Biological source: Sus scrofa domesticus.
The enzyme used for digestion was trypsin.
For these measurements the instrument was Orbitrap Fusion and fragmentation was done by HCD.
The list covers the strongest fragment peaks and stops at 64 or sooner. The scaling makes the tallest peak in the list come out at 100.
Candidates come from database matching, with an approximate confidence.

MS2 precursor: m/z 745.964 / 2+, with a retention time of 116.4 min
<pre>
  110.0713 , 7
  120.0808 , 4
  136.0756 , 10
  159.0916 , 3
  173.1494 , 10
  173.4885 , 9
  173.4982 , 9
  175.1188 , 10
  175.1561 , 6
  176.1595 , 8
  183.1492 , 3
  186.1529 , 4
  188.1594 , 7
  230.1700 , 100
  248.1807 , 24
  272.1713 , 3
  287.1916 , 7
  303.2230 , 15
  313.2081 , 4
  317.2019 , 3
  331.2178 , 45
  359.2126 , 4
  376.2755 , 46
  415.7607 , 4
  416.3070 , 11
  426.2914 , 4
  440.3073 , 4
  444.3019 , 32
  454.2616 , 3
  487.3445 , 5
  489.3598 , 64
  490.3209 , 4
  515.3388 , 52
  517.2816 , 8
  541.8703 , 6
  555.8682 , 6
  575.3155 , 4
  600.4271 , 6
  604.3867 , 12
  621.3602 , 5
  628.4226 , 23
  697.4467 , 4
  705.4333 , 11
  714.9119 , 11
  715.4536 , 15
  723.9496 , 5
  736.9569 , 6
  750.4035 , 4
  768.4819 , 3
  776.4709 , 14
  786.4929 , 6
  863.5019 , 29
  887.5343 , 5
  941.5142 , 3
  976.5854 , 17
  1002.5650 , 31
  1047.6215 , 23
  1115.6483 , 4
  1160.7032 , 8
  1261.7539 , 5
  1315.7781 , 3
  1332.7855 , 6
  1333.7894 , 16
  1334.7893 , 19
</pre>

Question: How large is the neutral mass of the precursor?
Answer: 1489.913 Da, i.e. (m/z − 1.00728) × 2.

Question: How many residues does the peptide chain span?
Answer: Residues: 10.

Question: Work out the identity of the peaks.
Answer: 376.2755 is y1+ +K(+229.16) | 489.3598 is y2+ +L | 604.3867 is y3+ +D | 705.4333 is y4+ +T | 776.4709 is y5+ +A | 863.5019 is y6+ +S | 976.5854 is y7+ +L | 1047.6215 is y8+ +A | 1160.7032 is y9+ +I | 331.2178 is b1+ +(+229.16)-T | 444.3019 is b2+ +I | 515.3388 is b3+ +A | 628.4226 is b4+ +L | 715.4536 is b5+ +S | 786.4929 is b6+ +A | 887.5343 is b7+ +T | 1002.5650 is b8+ +D | 1115.6483 is b9+ +L | 426.2914 is b2-H2O+ | 697.4467 is b5-H2O+ | 768.4819 is b6-H2O+ | 303.2230 is a1+ | 416.3070 is a2+ | 487.3445 is a3+ | 600.4271 is a4+ | 736.9569 is parent-H2O++ | 230.1700 is whole tag

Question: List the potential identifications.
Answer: (+229.16)-TIALSATDLK(+229.16)
Estimated confidence: 99%

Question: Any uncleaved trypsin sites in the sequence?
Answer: Count: 0.